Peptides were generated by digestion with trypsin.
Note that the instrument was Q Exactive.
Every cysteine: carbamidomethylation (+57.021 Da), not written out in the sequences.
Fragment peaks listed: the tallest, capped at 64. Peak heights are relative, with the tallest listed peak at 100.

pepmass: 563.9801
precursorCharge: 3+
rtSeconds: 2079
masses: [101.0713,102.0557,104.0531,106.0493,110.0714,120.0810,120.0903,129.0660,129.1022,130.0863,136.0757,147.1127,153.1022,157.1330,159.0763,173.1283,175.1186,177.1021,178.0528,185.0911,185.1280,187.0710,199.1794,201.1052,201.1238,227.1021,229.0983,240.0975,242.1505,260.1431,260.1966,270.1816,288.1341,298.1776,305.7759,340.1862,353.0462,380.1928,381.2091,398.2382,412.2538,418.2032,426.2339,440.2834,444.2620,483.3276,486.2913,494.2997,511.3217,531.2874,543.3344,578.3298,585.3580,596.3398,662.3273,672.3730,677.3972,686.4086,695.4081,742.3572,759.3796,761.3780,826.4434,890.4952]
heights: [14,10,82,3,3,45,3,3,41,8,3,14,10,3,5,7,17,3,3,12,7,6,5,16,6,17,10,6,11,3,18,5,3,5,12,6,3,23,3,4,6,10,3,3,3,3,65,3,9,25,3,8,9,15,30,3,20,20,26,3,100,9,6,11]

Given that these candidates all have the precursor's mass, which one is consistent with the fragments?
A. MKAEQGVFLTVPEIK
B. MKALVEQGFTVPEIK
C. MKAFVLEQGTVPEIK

B, peptide MKALVEQGFTVPEIK. Matched b and y ions per candidate: 6 for A, 10 for B and 6 for C.

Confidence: 0.99
Fragment annotation: 147.1127 y1 +K, 260.1966 y2 +I, 486.2913 y4 +PE, 585.3580 y5 +V, 686.4086 y6 +T, 890.4952 y8 +GF, 260.1431 b2 +MK, 444.2620 b4 +AL, 543.3344 b5 +V, 672.3730 b6 +E, 129.1022 y1-H2O, 130.0863 y1-NH3, 298.1776 int. TVP, 340.1862 int. PEI, 101.0713 imm. Q, 102.0557 imm. E, 104.0531 imm. M, 120.0810 imm. F